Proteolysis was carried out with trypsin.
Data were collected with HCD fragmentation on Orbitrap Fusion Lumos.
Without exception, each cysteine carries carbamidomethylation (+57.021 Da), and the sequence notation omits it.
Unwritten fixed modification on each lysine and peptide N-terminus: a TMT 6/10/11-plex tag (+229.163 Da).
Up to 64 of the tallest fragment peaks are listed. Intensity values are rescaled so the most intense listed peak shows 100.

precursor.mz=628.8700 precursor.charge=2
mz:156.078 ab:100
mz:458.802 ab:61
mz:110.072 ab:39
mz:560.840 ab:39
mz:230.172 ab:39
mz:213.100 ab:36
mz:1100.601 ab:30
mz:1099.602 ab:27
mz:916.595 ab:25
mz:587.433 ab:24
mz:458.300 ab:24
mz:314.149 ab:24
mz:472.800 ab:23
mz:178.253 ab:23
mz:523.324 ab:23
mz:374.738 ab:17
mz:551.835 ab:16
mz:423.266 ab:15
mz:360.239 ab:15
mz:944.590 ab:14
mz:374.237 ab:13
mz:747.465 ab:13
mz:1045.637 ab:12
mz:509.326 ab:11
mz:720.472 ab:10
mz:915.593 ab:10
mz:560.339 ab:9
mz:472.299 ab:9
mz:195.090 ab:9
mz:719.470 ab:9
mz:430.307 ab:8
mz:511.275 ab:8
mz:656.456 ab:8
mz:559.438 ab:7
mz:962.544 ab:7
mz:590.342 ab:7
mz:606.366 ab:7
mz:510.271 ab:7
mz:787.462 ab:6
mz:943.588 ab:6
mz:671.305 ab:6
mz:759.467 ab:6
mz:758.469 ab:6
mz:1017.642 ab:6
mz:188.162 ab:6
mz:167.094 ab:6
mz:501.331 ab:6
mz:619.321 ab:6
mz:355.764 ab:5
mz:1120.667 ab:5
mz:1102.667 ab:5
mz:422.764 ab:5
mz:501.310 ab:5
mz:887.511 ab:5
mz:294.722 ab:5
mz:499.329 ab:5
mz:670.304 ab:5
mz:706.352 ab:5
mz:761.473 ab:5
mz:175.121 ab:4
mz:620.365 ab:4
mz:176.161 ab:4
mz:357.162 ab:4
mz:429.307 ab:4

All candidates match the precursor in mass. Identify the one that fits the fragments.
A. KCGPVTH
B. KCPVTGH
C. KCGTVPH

B. Compare the matched b and y ions: 5 for A, 9 for B and 5 for C.

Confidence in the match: 0.95
Matched peaks:
110.07 H immonium
156.08 y1
195.09 y2-H2O
213.10 y2
230.17 whole tag
314.15 y3
357.16 CPV internal
472.30 b4++
510.27 y5
559.44 a1
587.43 b1
670.30 y6
719.47 a2
747.47 b2
915.59 a4
943.59 b4